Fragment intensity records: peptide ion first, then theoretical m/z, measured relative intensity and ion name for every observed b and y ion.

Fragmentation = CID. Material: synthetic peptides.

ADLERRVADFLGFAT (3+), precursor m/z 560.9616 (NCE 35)
187.07 [1] = b2,
191.10 [1] = y2,
293.15 [1] = b5++,
300.16 [1] = b3,
338.17 [1] = y3,
371.20 [1] = b6++,
395.19 [1] = y4,
420.74 [1] = b7++,
429.20 [1] = b4,
456.26 [1] = b8++,
513.77 [9] = b9++,
585.30 [1] = b5,
587.30 [1] = b10++,
626.84 [1] = y11++,
643.85 [6] = b11++,
655.34 [1] = y6,
672.36 [12] = b12++,
691.36 [1] = y12++,
741.40 [1] = b6,
745.89 [40] = b13++,
770.37 [1] = y7,
781.41 [100] = b14++,
805.42 [1] = y14++,
840.47 [1] = b7,
841.41 [1] = y8,
911.51 [1] = b8,
1026.53 [1] = b9

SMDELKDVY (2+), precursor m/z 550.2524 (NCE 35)
182.08 [33] = y1,
219.08 [7] = b2,
281.15 [2] = y2,
319.18 [1] = y5++,
334.11 [4] = b3,
352.67 [1] = b6++,
396.18 [3] = y3,
410.18 [1] = b7++,
441.22 [1] = y7++,
459.72 [34] = b8++,
463.15 [4] = b4,
506.74 [1] = y8++,
524.27 [10] = y4,
576.23 [7] = b5,
637.36 [8] = y5,
704.33 [7] = b6,
766.40 [5] = y6,
819.36 [7] = b7,
881.43 [34] = y7,
918.42 [100] = b8

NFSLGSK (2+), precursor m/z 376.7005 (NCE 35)
147.11 [1] = y1,
234.14 [51] = y2,
246.14 [1] = y5++,
262.12 [44] = b2,
291.17 [9] = y3,
319.68 [3] = y6++,
349.15 [2] = b3,
404.25 [8] = y4,
462.23 [1] = b4,
491.28 [100] = y5,
519.26 [1] = b5,
606.29 [1] = b6,
638.35 [7] = y6

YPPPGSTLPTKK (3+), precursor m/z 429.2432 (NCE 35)
138.11 [1] = y2++,
147.11 [1] = y1,
237.16 [3] = y4++,
261.12 [10] = b2,
275.21 [1] = y2,
293.70 [1] = y5++,
344.22 [1] = y6++,
358.18 [1] = b3,
376.26 [1] = y3,
387.74 [1] = y7++,
416.25 [1] = y8++,
455.23 [1] = b4,
464.78 [2] = y9++,
473.31 [11] = y4,
512.25 [1] = b5,
513.30 [100] = y10++,
561.83 [11] = y11++,
570.31 [1] = b11++,
586.39 [1] = y5,
599.28 [1] = b6,
687.44 [1] = y6,
700.33 [4] = b7,
774.47 [1] = y7,
813.41 [1] = b8,
831.49 [1] = y8,
910.47 [1] = b9,
928.55 [1] = y9,
1011.51 [1] = b10,
1025.60 [1] = y10

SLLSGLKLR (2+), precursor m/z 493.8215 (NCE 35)
175.12 [3] = y1,
201.12 [25] = b2,
265.19 [1] = y4++,
288.20 [7] = y2,
293.71 [3] = y5++,
314.21 [7] = b3,
337.22 [25] = y6++,
350.22 [1] = b7++,
393.76 [100] = y7++,
401.24 [4] = b4,
416.30 [11] = y3,
450.31 [10] = y8++,
458.26 [2] = b5,
529.38 [7] = y4,
571.34 [2] = b6,
586.40 [30] = y5,
673.44 [73] = y6,
699.44 [1] = b7,
786.52 [43] = y7,
812.52 [5] = b8,
899.60 [1] = y8

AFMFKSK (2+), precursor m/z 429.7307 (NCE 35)
147.11 [1] = y1,
219.11 [29] = b2,
234.14 [4] = y2,
255.16 [1] = y4++,
313.16 [1] = b5++,
320.68 [14] = y5++,
350.15 [5] = b3,
362.24 [5] = y3,
394.21 [29] = y6++,
497.22 [2] = b4,
509.31 [41] = y4,
625.32 [1] = b5,
640.35 [100] = y5,
712.35 [2] = b6,
787.42 [2] = y6

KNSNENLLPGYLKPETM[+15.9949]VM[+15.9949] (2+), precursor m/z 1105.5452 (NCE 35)
412.16 [1] = y3,
444.22 [1] = b4,
513.20 [4] = y4,
534.28 [1] = b10++,
573.26 [2] = b5,
642.25 [1] = y5,
672.35 [3] = b12++,
687.31 [2] = b6,
736.40 [1] = b13++,
739.30 [29] = y6,
762.40 [1] = y13++,
800.39 [12] = b7,
819.42 [1] = y14++,
849.45 [3] = b15++,
867.40 [13] = y7,
883.94 [2] = y15++,
899.97 [2] = b16++,
913.47 [92] = b8,
973.49 [6] = b17++,
980.48 [8] = y8,
984.48 [2] = y17++,
1023.02 [32] = b18++,
1041.50 [40] = y18++,
1067.55 [5] = b10,
1143.54 [3] = y9,
1200.56 [2] = y10,
1230.61 [10] = b11,
1297.62 [100] = y11,
1343.70 [18] = b12,
1410.70 [11] = y12,
1471.79 [29] = b13,
1523.78 [1] = y13,
1637.83 [2] = y14,
1697.89 [4] = b15,
1766.87 [1] = y15,
1880.91 [1] = y16,
1967.95 [1] = y17

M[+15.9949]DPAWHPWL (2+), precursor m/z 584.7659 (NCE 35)
263.07 [28] = b2,
318.18 [1] = y2,
360.12 [1] = b3,
405.21 [1] = y6++,
415.23 [18] = y3,
426.18 [1] = b7++,
431.16 [6] = b4,
453.73 [22] = y7++,
511.25 [1] = y8++,
519.22 [23] = b8++,
552.29 [36] = y4,
617.24 [15] = b5,
738.37 [12] = y5,
754.30 [21] = b6,
809.41 [4] = y6,
851.35 [2] = b7,
906.46 [100] = y7,
1021.49 [3] = y8,
1037.43 [2] = b8

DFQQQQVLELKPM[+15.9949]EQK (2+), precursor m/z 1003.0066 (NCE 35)
391.16 [4] = b3,
404.21 [3] = y3,
519.22 [7] = b4,
551.25 [3] = y4,
566.31 [8] = y9++,
647.28 [10] = b5,
648.30 [100] = y5,
679.36 [1] = b11++,
775.34 [10] = b6,
776.40 [60] = y6,
801.40 [1] = b13++,
807.93 [5] = y13++,
865.92 [1] = b14++,
871.96 [8] = y14++,
874.41 [30] = b7,
889.48 [40] = y7,
945.49 [73] = y15++,
987.49 [12] = b8,
1018.52 [27] = y8,
1116.53 [33] = b9,
1131.61 [45] = y9,
1229.62 [41] = b10,
1230.68 [50] = y10,
1357.71 [2] = b11,
1358.73 [15] = y11,
1454.76 [1] = b12,
1486.79 [6] = y12,
1601.80 [1] = b13,
1614.85 [2] = y13,
1730.84 [6] = b14,
1742.91 [1] = y14,
1858.90 [1] = b15